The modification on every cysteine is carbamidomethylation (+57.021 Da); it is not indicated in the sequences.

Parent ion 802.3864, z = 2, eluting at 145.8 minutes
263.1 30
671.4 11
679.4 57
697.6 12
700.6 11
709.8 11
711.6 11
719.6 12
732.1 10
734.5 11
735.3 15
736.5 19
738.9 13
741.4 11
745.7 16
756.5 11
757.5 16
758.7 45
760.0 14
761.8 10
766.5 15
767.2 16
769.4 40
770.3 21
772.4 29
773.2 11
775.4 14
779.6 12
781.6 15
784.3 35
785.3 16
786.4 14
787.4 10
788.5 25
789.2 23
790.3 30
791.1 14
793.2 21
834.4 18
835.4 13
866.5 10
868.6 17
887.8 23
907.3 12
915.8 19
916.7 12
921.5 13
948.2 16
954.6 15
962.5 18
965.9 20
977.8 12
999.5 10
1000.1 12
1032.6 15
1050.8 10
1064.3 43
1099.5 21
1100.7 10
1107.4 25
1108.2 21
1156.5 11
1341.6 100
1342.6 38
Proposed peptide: (pyro)-QLIMEVRDMGGQPF (highly likely)
Precursor mass error: +3.0 ppm
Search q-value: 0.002
Protein match: Desmocollin-1 (DSC1, Q08554)
Protein positions: 319-332
Organism: Homo sapiens
Measured neutral mass: 1602.758 Da
Order not fixed by the main ion series: Q1-V6, R7-M9, G11-Q12, P13-F14
Peak assignments: 263.1 is y2+; 907.3 is y8+; 697.6 is b6+; 1099.5 is b9+; 1156.5 is b10+; 1341.6 is b12+; 679.4 is b6-H2O+; 1100.7 is b9+ 13C; 1342.6 is b12+ 13C

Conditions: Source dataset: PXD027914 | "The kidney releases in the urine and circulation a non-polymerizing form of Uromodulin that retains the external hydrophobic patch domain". Material from Homo sapiens was analysed. Recorded for this sample: method: Orbitrap Fusion Lumos, chymotrypsin digest, CID. The proteins were cleaved with chymotrypsin. MS2 fragmentation method: CID. MS2 resolution: low (0.5 m/z tolerance).